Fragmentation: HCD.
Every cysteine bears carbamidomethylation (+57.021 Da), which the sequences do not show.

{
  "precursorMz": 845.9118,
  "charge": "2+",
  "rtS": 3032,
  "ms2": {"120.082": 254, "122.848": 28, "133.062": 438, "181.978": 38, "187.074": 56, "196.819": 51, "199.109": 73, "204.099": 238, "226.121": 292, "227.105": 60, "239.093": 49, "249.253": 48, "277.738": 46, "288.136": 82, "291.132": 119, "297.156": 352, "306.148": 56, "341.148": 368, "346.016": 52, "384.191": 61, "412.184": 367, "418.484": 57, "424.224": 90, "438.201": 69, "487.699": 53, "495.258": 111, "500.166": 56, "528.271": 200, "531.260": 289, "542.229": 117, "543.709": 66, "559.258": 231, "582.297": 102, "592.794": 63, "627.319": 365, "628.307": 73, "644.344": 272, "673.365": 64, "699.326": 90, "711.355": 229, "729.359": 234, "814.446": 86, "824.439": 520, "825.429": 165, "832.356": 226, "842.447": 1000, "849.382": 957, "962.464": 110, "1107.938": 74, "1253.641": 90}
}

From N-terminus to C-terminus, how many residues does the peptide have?
The peptide has 16 residues.

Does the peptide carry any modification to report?
The answer is no.

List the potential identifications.
PTPQASFLPENAFSAN
Confidence in the match: very strong, 99%
Other contenders: none

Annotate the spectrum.
immonium F = 120.082, y1 = 133.062, y2-NH3 = 187.074, b2 = 199.109, y2 = 204.099, int PQ = 226.121, int PE = 227.105, int ASF-H2O = 288.136, y3 = 291.132, int PQA = 297.156, int ASF = 306.148, int PEN = 341.148, int PQAS = 384.191, int PENA = 412.184, b4 = 424.224, y4 = 438.201, b5 = 495.258, int PQASF = 531.260, int PENAF = 559.258, b6 = 582.297, int PQASFL = 644.344, b7-H2O = 711.355, b7 = 729.359, a8 = 814.446, b8-H2O = 824.439, b8-NH3 = 825.429, y8-NH3 = 832.356, b8 = 842.447, y8 = 849.382, y9 = 962.464, b12 = 1253.641

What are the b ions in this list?
b2, b4, b5, b6, b7, b8 and b12.